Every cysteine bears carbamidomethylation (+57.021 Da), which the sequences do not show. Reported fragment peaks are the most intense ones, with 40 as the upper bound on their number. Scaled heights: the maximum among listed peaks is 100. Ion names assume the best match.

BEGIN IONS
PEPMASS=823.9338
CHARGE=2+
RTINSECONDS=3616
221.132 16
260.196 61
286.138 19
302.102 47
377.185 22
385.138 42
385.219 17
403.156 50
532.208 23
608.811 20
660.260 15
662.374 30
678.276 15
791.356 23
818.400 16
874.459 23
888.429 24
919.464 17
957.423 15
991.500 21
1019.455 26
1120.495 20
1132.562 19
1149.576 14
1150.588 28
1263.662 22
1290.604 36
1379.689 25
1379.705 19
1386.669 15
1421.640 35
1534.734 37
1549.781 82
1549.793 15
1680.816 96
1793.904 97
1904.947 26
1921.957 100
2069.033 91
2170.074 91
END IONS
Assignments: y9 991.500 | y11 +SA 1149.576 | b3 +ADV 286.138 | y11-NH3 1132.562
Peptide: ADVVISAFGSVLEDPK 60%
Likely interfering peptide: DGETFQLMGLYGREPDLSSDIK/3 at m/z 824.39, with y2 260.196 | y6 662.374 | b6 678.276 | b7 791.356 | y12 1379.689 | y14 1549.781 | y15 1680.816 | y16 1793.904 | y17 1921.957 | y18 2069.033 | y19 2170.074

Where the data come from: Digestion: trypsin.